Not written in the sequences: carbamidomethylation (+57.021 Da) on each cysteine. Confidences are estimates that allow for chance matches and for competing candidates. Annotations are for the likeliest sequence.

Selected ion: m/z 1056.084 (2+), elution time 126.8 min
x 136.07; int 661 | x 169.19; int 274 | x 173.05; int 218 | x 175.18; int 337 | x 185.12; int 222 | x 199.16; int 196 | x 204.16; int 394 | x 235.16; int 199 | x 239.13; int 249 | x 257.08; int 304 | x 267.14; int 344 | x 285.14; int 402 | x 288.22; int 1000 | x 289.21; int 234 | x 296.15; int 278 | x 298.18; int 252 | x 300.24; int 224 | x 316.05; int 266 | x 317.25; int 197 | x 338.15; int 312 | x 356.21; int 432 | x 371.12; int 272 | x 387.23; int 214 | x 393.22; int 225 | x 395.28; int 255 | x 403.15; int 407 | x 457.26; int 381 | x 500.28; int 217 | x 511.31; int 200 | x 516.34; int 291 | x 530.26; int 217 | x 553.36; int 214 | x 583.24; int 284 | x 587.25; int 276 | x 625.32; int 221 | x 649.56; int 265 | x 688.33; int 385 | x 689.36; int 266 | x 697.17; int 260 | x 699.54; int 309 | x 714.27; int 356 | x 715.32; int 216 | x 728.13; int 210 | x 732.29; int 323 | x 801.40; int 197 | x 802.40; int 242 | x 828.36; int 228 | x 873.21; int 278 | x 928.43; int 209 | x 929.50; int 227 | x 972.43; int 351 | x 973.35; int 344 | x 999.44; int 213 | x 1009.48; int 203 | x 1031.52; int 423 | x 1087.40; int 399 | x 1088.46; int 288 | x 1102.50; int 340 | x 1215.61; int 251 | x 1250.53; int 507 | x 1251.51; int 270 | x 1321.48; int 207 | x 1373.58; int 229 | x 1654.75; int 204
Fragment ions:
ion	m/z
y2+	204.16
y3+	317.25
y8+	802.40
y11+	1031.52
y11++	516.34
y12+	1102.50
y13+	1215.61
b2+	285.14
b3+	356.21
b4+	457.26
b6+	625.32
b10+	1009.48
y3-NH3+	300.24
b2-H2O+	267.14
b3-H2O+	338.15
a2+	257.08
Interpretation: (+42.01)-EIATPAISALASAASALDVIGK [85%]
Elemental formula: C93H159N23O32
Monoisotopic mass: 2110.1522 Da
Backbone bonds with an ion: 10 of 21
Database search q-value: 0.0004
Source protein: Uncharacterized protein (SPN3US_0053, G5DEE6)
Residues: 314-335
Order not fixed by the main ion series: E1-I2, P5-A6, I7-A9, S12-A14, S15-V19, G21-K22

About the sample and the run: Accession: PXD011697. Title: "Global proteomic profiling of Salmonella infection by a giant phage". The sample was sourced from Salmonella phage SPN3US. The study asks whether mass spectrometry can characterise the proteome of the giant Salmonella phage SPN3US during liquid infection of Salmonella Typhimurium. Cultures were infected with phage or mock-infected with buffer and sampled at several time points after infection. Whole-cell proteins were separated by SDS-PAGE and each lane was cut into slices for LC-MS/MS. The peptides come from proteins digested with trypsin. The peptides were measured on Orbitrap Fusion Lumos. MS2 resolution: low (0.5 m/z tolerance).